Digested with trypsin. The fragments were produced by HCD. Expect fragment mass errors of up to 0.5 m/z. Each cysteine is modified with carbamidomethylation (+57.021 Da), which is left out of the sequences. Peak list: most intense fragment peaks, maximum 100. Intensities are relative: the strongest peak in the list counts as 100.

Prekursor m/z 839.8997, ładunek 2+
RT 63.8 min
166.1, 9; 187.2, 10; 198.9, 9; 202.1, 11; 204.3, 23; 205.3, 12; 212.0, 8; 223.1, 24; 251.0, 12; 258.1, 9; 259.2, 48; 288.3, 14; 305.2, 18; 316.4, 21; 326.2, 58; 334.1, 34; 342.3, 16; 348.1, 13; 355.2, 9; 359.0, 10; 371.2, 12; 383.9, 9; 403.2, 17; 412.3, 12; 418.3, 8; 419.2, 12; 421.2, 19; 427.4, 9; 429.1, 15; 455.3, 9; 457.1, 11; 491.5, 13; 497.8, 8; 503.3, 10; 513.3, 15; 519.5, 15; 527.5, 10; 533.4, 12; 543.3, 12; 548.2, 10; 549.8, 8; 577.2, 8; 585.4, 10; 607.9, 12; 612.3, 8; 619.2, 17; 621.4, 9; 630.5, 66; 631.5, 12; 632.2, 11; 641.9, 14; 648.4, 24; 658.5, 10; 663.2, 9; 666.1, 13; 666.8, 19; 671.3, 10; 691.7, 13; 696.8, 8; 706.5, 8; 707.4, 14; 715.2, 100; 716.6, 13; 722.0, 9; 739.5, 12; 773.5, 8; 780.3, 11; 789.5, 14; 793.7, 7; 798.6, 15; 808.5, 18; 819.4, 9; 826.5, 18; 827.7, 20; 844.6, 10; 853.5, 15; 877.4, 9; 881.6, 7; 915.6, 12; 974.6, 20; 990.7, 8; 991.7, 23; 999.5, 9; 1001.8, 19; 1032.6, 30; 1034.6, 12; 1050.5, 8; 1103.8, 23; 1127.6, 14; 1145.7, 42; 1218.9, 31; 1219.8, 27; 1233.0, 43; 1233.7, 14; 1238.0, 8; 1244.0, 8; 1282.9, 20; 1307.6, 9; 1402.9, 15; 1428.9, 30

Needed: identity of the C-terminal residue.
K, that is, lysine.

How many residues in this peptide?
It contains 16 residues.

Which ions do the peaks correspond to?
ion	m/z
y2 +GK	204.3
y3 +T	305.2
y4 +L	418.3
y5 +D	533.4
y6 +P	630.5
y9 +EQN	1001.8
y11 +GS	1145.7
y12 +S	1233.0
y14 +GL	1402.9
b3 +EFG	334.1
y2-17	187.2
y3-17	288.3
y6-18	612.3
b2-18	259.2
b8-18	789.5
b10-17	1032.6
y6 M+1	631.5

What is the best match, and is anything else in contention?
EFGLSGSEQNPDLTGK
How sure: almost certain

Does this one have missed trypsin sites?
Zero.